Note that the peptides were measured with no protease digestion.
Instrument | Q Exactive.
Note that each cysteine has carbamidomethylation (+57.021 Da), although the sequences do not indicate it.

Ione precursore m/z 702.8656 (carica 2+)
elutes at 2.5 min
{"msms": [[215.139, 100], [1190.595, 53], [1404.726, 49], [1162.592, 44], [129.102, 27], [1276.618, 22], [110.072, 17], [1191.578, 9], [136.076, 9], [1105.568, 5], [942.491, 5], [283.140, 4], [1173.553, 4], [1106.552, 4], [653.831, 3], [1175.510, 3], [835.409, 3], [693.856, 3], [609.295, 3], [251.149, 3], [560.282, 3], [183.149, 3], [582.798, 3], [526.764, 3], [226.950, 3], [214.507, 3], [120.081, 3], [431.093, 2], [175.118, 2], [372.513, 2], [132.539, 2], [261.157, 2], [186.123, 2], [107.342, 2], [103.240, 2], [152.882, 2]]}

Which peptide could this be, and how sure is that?
KGNYSERVGAGAPV
Conf.: almost certain, 99%

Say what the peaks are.
136.076	Imm-Y
186.123	b2
215.139	y2
283.140	b3-17
560.282	b11^2
693.856	prec-18^2
835.409	b7
942.491	y10
1105.568	y11
1162.592	a12
1173.553	b12-17
1190.595	b12
1276.618	y13
1404.726	prec

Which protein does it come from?
Histone H2A type 1-B (H2ac4, C0HKE1), residues 37 to 50 (other genes whose proteins hold it: 4).

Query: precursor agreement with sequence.
Since the calculated m/z is 702.8651, the error works out to +0.7 ppm.

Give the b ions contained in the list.
b2, b7, b11 and b12.

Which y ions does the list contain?
y2, y10, y11 and y13.